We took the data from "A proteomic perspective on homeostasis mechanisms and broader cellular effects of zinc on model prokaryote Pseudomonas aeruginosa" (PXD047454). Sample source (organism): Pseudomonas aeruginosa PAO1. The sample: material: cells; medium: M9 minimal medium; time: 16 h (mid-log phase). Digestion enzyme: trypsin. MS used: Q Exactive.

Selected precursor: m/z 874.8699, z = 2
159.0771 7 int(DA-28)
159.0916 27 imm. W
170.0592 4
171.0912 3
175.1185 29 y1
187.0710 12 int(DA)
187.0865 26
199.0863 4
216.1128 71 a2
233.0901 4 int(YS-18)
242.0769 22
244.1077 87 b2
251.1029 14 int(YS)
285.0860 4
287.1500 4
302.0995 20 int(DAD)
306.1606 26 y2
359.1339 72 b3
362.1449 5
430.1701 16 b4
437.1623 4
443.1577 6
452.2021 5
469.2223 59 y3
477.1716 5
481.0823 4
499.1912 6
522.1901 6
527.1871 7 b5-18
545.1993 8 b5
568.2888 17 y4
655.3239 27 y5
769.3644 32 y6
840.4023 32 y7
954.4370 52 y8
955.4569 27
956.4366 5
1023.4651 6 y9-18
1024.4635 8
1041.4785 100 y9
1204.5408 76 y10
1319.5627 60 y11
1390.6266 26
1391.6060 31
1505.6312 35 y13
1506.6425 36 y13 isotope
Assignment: GWDADYSNANSVYMR
Est. probability: 99%
Mods: none
Theoretical neutral mass: 1747.7260 Da
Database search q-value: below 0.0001
Protein's organism: Pseudomonas aeruginosa
Neutral mass: 1747.725 Da